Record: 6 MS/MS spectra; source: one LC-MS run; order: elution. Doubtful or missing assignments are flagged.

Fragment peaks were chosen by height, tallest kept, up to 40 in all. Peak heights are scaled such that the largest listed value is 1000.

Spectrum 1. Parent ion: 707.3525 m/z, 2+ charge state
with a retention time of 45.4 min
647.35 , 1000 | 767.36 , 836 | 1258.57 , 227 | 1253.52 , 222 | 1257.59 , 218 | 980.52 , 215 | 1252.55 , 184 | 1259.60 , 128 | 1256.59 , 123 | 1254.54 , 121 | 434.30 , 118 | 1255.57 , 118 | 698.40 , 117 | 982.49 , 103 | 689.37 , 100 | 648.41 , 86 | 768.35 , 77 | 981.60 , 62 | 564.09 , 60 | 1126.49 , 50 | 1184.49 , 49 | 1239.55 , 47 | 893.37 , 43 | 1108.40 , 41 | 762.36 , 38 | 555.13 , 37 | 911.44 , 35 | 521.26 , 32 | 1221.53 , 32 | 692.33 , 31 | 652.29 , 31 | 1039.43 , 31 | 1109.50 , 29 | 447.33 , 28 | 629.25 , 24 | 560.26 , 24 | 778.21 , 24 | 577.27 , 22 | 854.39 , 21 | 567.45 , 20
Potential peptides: {"(tmtpro)-ESMDSGAGSIR": "almost certain"}
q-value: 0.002
Assigned peaks: 434.30 = b1, 447.33 = y9(2+), 521.26 = b2, 560.26 = y6, 629.25 = y7-18, 647.35 = y7, 648.41 = y7 isotope, 652.29 = b3, 698.40 = precursor-18(2+), 762.36 = y8, 767.36 = b4, 768.35 = b4 isotope, 854.39 = b5, 911.44 = b6, 980.52 = y10, 981.60 = y10 isotope, 982.49 = b7, 1039.43 = b8, 1108.40 = b9-18, 1126.49 = b9, 1221.53 = b10-18, 1239.55 = b10

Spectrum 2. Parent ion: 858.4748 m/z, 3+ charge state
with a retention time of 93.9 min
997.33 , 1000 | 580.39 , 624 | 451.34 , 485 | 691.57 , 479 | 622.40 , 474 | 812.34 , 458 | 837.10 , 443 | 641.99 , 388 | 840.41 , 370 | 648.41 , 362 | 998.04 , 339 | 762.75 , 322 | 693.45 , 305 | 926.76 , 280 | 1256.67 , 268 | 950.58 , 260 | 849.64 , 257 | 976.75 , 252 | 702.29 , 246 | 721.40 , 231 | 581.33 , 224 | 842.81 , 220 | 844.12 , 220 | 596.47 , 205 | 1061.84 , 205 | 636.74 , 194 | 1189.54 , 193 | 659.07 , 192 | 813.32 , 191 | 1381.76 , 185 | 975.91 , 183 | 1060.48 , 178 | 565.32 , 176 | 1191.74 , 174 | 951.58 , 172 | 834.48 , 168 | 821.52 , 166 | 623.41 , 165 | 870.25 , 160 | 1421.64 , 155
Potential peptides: {"(tmtpro)-VEDPPPSTEPVAVEQLEK(tmtpro) via the M+1 peak": "highly likely"}
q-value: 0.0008
Assigned peaks: 451.34 = y1, 580.39 = y2, 581.33 = y2 isotope, 648.41 = b3, 659.07 = y9(2+), 693.45 = y3, 762.75 = b12(2+), 812.34 = b13(2+), 821.52 = y4, 950.58 = y5, 951.58 = y5 isotope, 997.33 = b16(2+), 1061.84 = b17(2+), 1256.67 = b9

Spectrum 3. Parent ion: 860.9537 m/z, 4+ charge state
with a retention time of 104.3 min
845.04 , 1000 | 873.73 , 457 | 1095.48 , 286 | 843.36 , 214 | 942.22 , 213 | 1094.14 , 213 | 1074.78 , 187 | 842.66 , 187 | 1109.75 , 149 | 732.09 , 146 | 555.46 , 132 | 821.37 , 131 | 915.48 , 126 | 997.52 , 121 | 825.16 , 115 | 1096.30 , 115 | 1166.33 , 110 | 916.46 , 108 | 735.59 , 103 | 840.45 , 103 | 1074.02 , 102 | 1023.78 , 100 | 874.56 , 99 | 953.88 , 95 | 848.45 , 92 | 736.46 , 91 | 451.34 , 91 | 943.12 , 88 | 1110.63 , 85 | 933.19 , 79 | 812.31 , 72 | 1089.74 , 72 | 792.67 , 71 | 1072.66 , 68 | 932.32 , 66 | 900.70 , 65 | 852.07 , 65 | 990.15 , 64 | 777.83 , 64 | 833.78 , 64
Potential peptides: {"(tmtpro)-WDEM(ox)NILATYHPADK(tmtpro)DYGLMK(tmtpro) via the M+1 peak": "more likely than not", "(tmtpro)-WDEM(ox)N(deam)ILATYHPADK(tmtpro)DYGLMK(tmtpro)": "less likely"}
The 1 Da shift has two readings: isotope or deamidation.
Assigned peaks (first sequence): 451.34 = y1, 732.09 = y7(2+), 735.59 = b3 or y4-17, 825.16 = y9(2+), 873.73 = y10(2+), 915.48 = y5, 932.32 = b13(2+), 933.19 = y11-18(2+), 942.22 = y11(2+), 953.88 = b19(3+), 997.52 = b20(3+), 1023.78 = y12(2+), 1109.75 = b6 or y14(2+), 1166.33 = y15(2+)

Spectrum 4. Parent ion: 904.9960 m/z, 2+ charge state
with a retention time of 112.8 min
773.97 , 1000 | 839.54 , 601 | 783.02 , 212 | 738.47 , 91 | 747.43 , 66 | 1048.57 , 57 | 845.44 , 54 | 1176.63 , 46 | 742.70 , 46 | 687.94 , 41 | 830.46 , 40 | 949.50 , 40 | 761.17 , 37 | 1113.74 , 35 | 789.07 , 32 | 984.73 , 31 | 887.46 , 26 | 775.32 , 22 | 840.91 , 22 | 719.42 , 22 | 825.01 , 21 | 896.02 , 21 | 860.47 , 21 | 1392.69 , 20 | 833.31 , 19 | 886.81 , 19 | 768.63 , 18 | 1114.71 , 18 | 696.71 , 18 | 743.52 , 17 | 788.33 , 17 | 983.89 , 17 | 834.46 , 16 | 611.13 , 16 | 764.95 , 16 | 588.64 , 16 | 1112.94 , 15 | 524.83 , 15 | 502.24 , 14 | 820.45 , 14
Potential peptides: {"(tmtpro)-ELTATEVQSETALL": "highly likely"}
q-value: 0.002
Assigned peaks: 719.42 = b4, 783.02 = b12(2+), 820.45 = b5, 860.47 = y8, 896.02 = precursor-18(2+), 949.50 = b6, 1048.57 = b7, 1176.63 = b8, 1392.69 = b10

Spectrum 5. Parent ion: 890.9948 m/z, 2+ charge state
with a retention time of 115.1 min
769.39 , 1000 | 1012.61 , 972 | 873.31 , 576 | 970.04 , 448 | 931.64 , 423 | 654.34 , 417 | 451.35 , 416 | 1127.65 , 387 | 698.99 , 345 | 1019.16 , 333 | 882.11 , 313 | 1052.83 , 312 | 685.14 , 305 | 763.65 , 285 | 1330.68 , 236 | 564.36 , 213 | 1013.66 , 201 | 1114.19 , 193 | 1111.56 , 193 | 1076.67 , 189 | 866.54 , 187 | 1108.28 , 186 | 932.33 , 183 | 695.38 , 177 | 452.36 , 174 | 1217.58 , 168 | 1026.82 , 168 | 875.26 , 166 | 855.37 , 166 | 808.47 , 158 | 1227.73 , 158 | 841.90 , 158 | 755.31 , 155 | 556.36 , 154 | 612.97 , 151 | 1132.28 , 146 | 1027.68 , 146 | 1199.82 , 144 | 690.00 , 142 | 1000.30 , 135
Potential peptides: {"(tmtpro)-FSDN(deam)GFLMIK(tmtpro)": "almost certain"}
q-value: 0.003
Assigned peaks: 451.35 = y1, 564.36 = y2 or y7(2+), 612.97 = y8-18(2+), 654.34 = b3, 695.38 = y3, 769.39 = b4, 808.47 = y4, 882.11 = precursor-18(2+), 1012.61 = y6, 1013.66 = y6 isotope, 1127.65 = y7, 1217.58 = b8, 1330.68 = b9

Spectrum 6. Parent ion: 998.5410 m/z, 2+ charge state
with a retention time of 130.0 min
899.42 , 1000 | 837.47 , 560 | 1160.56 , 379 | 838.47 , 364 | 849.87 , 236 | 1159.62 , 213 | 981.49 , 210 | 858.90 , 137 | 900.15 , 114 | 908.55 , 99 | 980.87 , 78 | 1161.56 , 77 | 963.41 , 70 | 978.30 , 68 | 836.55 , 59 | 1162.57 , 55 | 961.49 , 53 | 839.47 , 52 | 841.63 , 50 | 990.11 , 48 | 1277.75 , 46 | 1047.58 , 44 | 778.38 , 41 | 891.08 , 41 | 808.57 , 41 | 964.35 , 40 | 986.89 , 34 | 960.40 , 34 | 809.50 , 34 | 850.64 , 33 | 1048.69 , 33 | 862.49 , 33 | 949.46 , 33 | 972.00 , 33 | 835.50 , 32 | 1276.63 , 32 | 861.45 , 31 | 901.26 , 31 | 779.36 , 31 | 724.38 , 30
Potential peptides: {"(tmtpro)-FANSLPINDPLQTVY": "more likely than not"}
Assigned peaks: 724.38 = b4, 835.50 = y7, 837.47 = b5, 838.47 = b5 isotope, 949.46 = y8, 1047.58 = b7, 1048.69 = b7 isotope, 1159.62 = y10, 1276.63 = b9

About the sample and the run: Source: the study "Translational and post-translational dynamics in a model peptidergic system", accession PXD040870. The sample material stems from Rattus norvegicus. Experimental condition: strain: Sprague Dawley; material: supraoptic nucleus (neuronal cell bodies); group: treatments mixed within TMT plex: control and 48 h water deprivation; fraction: 13. Digestion enzyme: trypsin. MS/MS on Orbitrap Fusion Lumos, fragmentation by CID. Fragment tolerance: 0.5 m/z.